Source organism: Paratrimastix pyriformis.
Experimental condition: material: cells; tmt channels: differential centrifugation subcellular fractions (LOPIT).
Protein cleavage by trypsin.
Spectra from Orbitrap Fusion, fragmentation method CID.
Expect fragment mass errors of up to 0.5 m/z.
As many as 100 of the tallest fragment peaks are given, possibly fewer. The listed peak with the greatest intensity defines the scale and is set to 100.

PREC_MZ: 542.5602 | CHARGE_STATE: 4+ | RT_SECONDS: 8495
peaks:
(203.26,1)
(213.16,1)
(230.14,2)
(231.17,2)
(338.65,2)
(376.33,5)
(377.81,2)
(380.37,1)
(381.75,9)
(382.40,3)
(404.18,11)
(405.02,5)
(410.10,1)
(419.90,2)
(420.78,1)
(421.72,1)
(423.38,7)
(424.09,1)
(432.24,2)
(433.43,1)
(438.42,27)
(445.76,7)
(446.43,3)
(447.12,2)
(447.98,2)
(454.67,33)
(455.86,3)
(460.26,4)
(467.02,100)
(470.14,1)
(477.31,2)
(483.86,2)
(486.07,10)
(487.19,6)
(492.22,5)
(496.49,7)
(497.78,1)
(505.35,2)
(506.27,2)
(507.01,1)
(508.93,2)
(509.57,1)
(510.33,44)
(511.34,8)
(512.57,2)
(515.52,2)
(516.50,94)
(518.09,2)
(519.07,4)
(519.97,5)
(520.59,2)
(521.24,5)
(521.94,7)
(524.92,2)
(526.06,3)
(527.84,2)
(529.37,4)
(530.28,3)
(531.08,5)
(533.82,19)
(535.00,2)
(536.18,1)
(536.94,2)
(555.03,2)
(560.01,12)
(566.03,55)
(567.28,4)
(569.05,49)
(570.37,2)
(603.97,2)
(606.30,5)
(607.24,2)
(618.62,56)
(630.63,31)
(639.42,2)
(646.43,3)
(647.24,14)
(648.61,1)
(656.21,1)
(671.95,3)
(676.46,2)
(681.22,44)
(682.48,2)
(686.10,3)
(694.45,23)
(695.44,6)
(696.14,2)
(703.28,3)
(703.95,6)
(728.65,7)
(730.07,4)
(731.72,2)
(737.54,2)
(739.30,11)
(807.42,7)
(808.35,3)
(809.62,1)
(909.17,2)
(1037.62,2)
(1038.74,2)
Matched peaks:
m/z 376.33: y1
m/z 606.30: y3
m/z 381.75: y4++
m/z 438.42: y5++
m/z 467.02: y6++
m/z 516.50: y7++
m/z 566.03: y8++
m/z 630.63: y9++
m/z 681.22: y10++
m/z 737.54: y11++
m/z 460.26: b2
m/z 694.45: b4
m/z 807.42: b5
m/z 404.18: b5++
m/z 1037.62: b7
m/z 569.05: b8++
m/z 618.62: b9++
m/z 647.24: b10++
m/z 486.07: y11-H2O+++
m/z 529.37: b3-H2O
m/z 676.46: b4-H2O
m/z 510.33: b7-H2O++
m/z 560.01: b8-H2O++
m/z 454.67: y10+++ or b6++
m/z 607.24: y3 M+1
m/z 695.44: b4 M+1
m/z 808.35: b5 M+1
Ranking: {"[TMT6plex]-MVSFLTEVVGIRDDK[TMT6plex]": "99%"}
Elemental formula: C91[13C]8H165N21[15N]2O28S
Theoretical neutral mass: 2166.2124 Da
Error: -0.3 ppm
Share of listed intensity explained: 74%
Cleavages seen: 11 of 14
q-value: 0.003
From protein: ornithine carbamoyltransferase (PAPYR_676, M4QW99)
Measured neutral mass: 2166.212 Da
Cleavage: one end was not made by the enzyme
Order taken from the database: M1-V2, S3-F4